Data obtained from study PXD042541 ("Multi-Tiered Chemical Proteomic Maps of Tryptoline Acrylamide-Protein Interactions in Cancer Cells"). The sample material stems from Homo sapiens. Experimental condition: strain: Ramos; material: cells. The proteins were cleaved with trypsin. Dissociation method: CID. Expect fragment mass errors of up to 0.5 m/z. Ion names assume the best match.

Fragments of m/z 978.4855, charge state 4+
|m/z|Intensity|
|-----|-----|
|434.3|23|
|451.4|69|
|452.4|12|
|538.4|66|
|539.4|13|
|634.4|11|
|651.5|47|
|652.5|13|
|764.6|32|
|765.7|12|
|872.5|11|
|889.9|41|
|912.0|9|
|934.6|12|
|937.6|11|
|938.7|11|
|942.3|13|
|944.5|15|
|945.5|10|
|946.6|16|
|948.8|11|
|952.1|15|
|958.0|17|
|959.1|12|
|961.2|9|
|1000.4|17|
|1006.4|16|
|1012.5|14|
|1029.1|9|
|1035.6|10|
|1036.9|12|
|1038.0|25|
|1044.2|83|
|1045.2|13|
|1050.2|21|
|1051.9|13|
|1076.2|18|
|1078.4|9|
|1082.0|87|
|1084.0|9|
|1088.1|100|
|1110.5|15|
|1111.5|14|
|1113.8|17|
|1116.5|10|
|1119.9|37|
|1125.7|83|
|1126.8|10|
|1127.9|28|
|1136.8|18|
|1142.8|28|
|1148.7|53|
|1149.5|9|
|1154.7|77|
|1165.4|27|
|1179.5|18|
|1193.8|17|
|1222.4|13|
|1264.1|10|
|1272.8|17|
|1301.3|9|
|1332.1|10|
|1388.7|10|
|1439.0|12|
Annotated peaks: b1 434.3 | y1 451.4 | y1 M+1 452.4 | y2 538.4 | y2 M+1 539.4 | b3 or y3-NH3 634.4 | y3 651.5 | y3 M+1 652.5 | y4 764.6 | y4 M+1 765.7 | b5 872.5 | y7 1035.6 | b17(2+) 1136.8 | b18(2+) 1165.4 | b19(2+) 1193.8 | b20(2+) 1222.4 | b21(2+) 1272.8 | b22(2+) 1301.3 | b9 1388.7
Candidate: (+304.21)-EAESC(+47.98)DC(+57.02)LQGFQLTHSLGGGTGSGMGTLLISK(+304.21)
Probability: 55%
Also possible: another sequence or form, 45%
Neutral mass: 3909.913 Da